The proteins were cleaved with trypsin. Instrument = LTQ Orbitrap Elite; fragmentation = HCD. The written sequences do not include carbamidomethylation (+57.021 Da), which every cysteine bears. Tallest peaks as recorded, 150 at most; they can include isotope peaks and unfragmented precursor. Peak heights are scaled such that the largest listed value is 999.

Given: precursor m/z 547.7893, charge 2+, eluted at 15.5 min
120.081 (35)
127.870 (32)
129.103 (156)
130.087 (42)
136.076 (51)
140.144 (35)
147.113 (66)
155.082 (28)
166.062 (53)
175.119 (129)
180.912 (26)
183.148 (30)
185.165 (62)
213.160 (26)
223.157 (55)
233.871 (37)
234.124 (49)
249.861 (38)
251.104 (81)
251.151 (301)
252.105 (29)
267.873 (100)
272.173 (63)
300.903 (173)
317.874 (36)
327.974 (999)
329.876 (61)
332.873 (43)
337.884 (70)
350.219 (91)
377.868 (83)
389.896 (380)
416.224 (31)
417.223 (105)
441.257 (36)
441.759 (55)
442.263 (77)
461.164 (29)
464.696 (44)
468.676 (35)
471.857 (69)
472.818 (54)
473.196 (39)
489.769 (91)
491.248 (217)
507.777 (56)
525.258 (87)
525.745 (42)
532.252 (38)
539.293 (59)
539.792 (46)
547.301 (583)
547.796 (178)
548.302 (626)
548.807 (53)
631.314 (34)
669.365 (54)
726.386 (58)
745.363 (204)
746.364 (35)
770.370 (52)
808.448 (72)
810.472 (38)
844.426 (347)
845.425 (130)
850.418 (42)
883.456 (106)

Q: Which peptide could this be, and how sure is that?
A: LHVNVDAGNR
Posterior probability: 0.99

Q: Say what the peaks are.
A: y1 (175.119); y4 (417.223); y5 (532.252); y6 (631.314); y7 (745.363); y8 (844.426); y9 2+ (491.248); b2 (251.151); b3 (350.219); a2 (223.157); y7 M+1 (746.364); y8 M+1 (845.425)

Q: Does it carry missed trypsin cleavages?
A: None were missed.

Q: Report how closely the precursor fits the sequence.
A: A theoretical m/z of 547.7887 puts the error at +1.1 ppm.

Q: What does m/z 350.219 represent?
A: That peak, m/z 350.219, is b3: the first 3 residues (LHV), charge 1+.

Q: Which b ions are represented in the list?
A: b2 and b3.